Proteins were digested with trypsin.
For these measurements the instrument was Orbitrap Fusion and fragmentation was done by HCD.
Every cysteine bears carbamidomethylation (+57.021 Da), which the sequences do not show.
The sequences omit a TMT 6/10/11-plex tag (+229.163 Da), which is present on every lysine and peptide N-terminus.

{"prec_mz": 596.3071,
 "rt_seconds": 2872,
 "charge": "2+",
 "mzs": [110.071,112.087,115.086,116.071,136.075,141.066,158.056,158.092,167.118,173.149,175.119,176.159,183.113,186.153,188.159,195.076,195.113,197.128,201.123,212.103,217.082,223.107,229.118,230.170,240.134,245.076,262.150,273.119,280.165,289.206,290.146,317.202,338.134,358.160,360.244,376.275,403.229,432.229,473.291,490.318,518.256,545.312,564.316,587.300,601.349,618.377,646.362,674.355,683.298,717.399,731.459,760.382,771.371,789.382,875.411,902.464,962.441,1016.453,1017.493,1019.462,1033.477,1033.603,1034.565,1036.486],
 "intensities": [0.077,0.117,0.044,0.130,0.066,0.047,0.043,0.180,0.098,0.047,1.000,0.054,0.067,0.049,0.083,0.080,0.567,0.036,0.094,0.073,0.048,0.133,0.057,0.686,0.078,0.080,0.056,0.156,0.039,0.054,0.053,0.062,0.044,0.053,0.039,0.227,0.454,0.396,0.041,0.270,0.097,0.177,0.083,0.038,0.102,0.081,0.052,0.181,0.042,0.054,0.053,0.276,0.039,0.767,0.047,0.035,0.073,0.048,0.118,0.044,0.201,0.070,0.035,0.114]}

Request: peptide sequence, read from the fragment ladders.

Precursor m/z 596.3071, charge 2+, neutral mass 1190.600 Da.

y-ion series, C-terminus onward, starting at 19.018 (water plus a proton):
y1 175.119: +156.101 = R
y2 290.146: +115.027 = D
y3 403.229: +113.083 = L/I
y4 518.256: +115.027 = D
y6 760.382: +242.126 = a gap, perhaps E + L/I
y7 875.411: +115.029 = D
Subtracting the last y ion from MH+: 316.20 = S with the terminal +229.16

Take a proton (1.007) as the start and read the b series from the N-terminus:
b1 317.202: +316.195 = S with the terminal +229.16
b2 432.229: +115.027 = D
b3 545.312: +113.083 = L/I
b4 674.355: +129.043 = E
b5 789.382: +115.027 = D
b6 902.464: +113.082 = L/I
b7 1017.493: +115.029 = D
From the final b ion to the full peptide (MH+, water subtracted): 156.10 = R

The peptide SDLEDIDR is the match, with a theoretical mass of 1190.598 Da. Caveat: nothing in these steps tells L from I.

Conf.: very high
Peaks accounted for: y1+ 175.119; y2+ 290.146; y3+ 403.229; y4+ 518.256; y6+ 760.382; y7+ 875.411; b1+ 317.202; b2+ 432.229; b3+ 545.312; b4+ 674.355; b5+ 789.382; b6+ 902.464; b7+ 1017.493; y1-NH3+ 158.092; y2-NH3+ 273.119; b5-H2O+ 771.371; a1+ 289.206; a4+ 646.362; parent-H2O++ 587.300; int DL-CO 201.123; int ED-CO 217.082; int DL 229.118; int ED 245.076; int DLE 358.160; imm(R-NH3) 112.087; intact tag 230.170